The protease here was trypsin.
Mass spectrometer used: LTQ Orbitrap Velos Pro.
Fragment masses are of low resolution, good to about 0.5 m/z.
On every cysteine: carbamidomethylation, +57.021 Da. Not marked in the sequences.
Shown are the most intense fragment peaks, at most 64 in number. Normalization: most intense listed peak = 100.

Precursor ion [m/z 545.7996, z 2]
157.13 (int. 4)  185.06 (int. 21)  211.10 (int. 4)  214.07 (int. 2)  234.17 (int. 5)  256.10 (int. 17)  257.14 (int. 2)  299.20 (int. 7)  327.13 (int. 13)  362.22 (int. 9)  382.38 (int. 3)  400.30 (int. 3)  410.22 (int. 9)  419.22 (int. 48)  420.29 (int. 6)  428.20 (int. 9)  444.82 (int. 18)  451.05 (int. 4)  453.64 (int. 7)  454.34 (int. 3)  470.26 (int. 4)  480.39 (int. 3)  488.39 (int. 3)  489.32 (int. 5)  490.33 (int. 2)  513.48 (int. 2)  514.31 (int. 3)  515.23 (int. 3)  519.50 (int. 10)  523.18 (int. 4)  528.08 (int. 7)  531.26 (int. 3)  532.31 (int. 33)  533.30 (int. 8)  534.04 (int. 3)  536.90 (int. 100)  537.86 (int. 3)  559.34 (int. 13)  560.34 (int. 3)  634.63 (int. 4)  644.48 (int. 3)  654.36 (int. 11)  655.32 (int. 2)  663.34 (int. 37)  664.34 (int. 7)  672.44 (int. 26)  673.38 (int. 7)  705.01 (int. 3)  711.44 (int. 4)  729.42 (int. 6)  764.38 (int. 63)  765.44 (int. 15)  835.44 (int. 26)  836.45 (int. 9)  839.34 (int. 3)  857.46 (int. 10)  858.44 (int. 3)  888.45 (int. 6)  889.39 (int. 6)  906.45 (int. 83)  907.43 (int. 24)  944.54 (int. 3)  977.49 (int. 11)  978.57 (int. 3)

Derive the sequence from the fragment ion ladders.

Neutral mass 1089.585 Da (precursor m/z 545.7996, 2+).

y series read C-terminus first; origin at water plus a proton (19.018):
y2 234.17: +215.15 = perhaps K/Q + S, or N + T (order unknown)
y3 362.22: +128.05 = K/Q
y4 419.22: +57.00 = G
y5 532.31: +113.09 = L/I
y6 663.34: +131.03 = M
y7 764.38: +101.04 = T
y8 835.44: +71.06 = A
y9 906.45: +71.01 = A
y10 977.49: +71.04 = A
Subtracting the last y ion from MH+: 113.10 = L/I

With a proton (1.007) as the starting point, the b ladder from the N-terminus reads:
b2 185.06: +184.05 = perhaps A + L/I, or P + S (order unknown)
b3 256.10: +71.04 = A
b4 327.13: +71.03 = A
b5 428.20: +101.07 = T
b6 559.34: +131.14 = M
b7 672.44: +113.10 = L/I
b8 729.42: +56.98 = G
b9 857.46: +128.04 = K/Q
b10 944.54: +87.08 = S
(MH+ - H2O) less the final b ion: 128.04 = K/Q

Assigned peptide IAAATMLGQSK, theoretical mass 1089.585 Da. Note that the steps do not separate L from I or K from Q.

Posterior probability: 99%
Fragment annotation:
536.90 → precursor-H2O++
906.45 → y(9)+
764.38 → y(7)+
419.22 → y(4)+
663.34 → y(6)+
532.31 → y(5)+
835.44 → y(8)+
672.44 → b(7)+
907.43 → y(9)+ iso1
185.06 → b(2)+
444.82 → y(9)-H2O++
256.10 → b(3)+
765.44 → y(7)+ iso1
559.34 → b(6)+
327.13 → b(4)+
977.49 → y(10)+
654.36 → b(7)-H2O+
857.46 → b(9)+
428.20 → b(5)+
410.22 → b(5)-H2O+
836.45 → y(8)+ iso1
362.22 → y(3)+
533.30 → y(5)+ iso1
299.20 → a(4)+
664.34 → y(6)+ iso1
673.38 → b(7)+ iso1
888.45 → y(9)-H2O+
729.42 → b(8)+
420.29 → y(4)+ iso1
234.17 → y(2)+
489.32 → y(10)++
157.13 → a(2)+
711.44 → b(8)-H2O+
515.23 → y(5)-NH3+
978.57 → y(10)+ iso1
531.26 → a(6)+
858.44 → b(9)+ iso1
944.54 → b(10)+
560.34 → b(6)+ iso1
514.31 → y(5)-H2O+
655.32 → b(7)-H2O+ iso1